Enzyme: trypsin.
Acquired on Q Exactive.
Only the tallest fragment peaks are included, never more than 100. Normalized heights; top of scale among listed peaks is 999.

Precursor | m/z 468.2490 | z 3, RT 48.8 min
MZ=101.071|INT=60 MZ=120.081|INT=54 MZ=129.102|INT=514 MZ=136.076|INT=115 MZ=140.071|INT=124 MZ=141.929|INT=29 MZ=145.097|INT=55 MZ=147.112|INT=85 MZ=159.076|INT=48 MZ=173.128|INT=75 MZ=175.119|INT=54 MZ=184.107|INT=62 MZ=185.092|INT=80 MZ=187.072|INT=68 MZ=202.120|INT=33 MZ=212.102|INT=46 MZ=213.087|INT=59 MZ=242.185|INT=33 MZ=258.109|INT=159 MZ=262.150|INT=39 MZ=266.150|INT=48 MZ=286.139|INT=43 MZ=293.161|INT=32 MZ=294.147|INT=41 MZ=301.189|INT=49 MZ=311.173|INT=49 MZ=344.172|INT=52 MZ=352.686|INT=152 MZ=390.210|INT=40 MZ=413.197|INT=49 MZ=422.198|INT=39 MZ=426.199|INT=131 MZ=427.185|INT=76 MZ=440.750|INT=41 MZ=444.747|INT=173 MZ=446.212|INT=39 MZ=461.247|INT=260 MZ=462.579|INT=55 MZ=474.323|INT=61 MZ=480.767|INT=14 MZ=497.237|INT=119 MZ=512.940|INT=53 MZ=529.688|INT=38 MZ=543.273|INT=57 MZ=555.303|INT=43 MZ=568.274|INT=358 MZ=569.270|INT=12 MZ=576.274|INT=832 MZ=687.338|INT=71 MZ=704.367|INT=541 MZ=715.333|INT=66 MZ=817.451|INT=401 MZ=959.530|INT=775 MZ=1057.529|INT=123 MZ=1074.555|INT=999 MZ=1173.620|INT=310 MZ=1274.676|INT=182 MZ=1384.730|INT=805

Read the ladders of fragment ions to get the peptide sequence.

Charge 3+ and m/z 468.2490 put the neutral mass of the precursor at 1401.725 Da.

Starting from water plus a proton (19.018), the y series reads from the C-terminus:
y1 175.119: +156.101 = R
y2 262.150: +87.031 = S
y3 390.210: +128.060 = Q
y4 461.247: +71.037 = A
y5 576.274: +115.027 = D
y6 704.367: +128.093 = K
y7 817.451: +113.084 = L/I
y9 959.530: +142.079 = a mass that would fit A + A
y10 1074.555: +115.025 = D
y11 1173.620: +99.065 = V
y12 1274.676: +101.056 = T
Last y ion to whole peptide (MH+): 128.06 = Q

These steps get as far as QTVD[142.079]LKDAQSR, leaving the gaps open. L is written for L/I.

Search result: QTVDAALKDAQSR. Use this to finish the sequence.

AA weighs 142.074, for the gap of 142.079.
The peptide's calculated mass is 1401.721 Da.

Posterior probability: 0.99
Annotation:
101.071: a(1)+
159.076: int DA-CO
175.119: y(1)+
187.072: int DA
202.120: a(2)+
212.102: b(2)-H2O+
213.087: b(2)-NH3+
242.185: int LK
258.109: int DAA
262.150: y(2)+
286.139: int VDA
301.189: a(3)+
311.173: b(3)-H2O+
344.172: y(6)-NH3++
352.686: y(6)++
390.210: y(3)+
426.199: b(4)-H2O+
427.185: b(4)-NH3+
444.747: y(8)++
461.247: y(4)+
462.579: p-NH3+++
497.237: b(5)-H2O+
568.274: b(6)-H2O+
576.274: y(5)+
687.338: y(6)-NH3+
704.367: y(6)+
817.451: y(7)+
959.530: y(9)+
1057.529: y(10)-NH3+
1074.555: y(10)+
1173.620: y(11)+
1274.676: y(12)+